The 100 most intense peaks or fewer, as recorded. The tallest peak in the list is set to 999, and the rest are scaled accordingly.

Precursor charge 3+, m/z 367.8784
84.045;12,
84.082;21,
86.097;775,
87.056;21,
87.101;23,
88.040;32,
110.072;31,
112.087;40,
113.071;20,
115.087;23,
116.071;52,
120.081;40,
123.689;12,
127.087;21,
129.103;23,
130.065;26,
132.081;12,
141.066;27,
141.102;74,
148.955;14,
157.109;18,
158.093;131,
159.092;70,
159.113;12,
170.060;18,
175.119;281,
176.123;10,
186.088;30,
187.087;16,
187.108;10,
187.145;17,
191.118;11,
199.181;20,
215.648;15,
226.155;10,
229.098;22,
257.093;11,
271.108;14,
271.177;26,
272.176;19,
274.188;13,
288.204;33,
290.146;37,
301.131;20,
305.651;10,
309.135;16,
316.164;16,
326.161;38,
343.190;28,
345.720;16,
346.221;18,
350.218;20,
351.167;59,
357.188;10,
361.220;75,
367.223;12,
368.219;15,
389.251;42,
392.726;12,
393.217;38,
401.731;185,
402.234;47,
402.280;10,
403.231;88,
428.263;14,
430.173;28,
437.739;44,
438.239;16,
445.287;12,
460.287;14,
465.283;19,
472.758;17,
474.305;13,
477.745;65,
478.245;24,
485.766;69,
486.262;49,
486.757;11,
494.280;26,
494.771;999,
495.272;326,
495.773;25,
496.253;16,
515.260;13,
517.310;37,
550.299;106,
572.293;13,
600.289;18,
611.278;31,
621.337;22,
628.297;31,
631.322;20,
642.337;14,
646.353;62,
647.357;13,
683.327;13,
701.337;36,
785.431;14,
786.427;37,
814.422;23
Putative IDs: {"LWREGATLR": "99%"}
Calculated mass: 1100.6091 Da; Error: +3.9 ppm; Share of listed intensity explained: 66%; Bond coverage: 8 of 8; Taxon: Candidatus Nitrospira; Neutral mass: 1100.613 Da; Order taken from the database: none
Assignments:
imm(E-H2O)	84.045
imm(L/I)	86.097
imm(L/I)+i	87.101
imm(R-NH3)	112.087
y1-H2O	157.109
y1-NH3	158.093
imm(W)	159.092
y1	175.119
y1+i	176.123
y2-NH3	271.177
a2	272.176
y2	288.204
int WR	343.190
b6(2+)	357.188
y3	389.251
y7-H2O(2+)	392.726
y7-NH3(2+)	393.217
y7(2+)	401.731
y7(2+)+i	402.234
y4	460.287
y8-H2O(2+)	485.766
y8(2+)	494.771
y8(2+)+i	495.272
y8(2+)+2i	495.773
y5	517.310
b5	642.337
y6	646.353
y6+i	647.357
y7-NH3	785.431
a7	786.427
b7	814.422

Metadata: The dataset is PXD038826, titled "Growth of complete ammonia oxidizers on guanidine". Species: Candidatus Nitrospira inopinata. Cells lysed in urea/thiourea, reduced with DTT, alkylated with iodoacetamide, trypsin digested, desalted on C18 ZipTips; nanoLC-MS on Q Exactive HF, Orbitrap MS 350-1550 m/z at 120,000 resolution. Digestion was done with trypsin. Tandem mass spectra were obtained on Q Exactive HF by means of HCD fragmentation.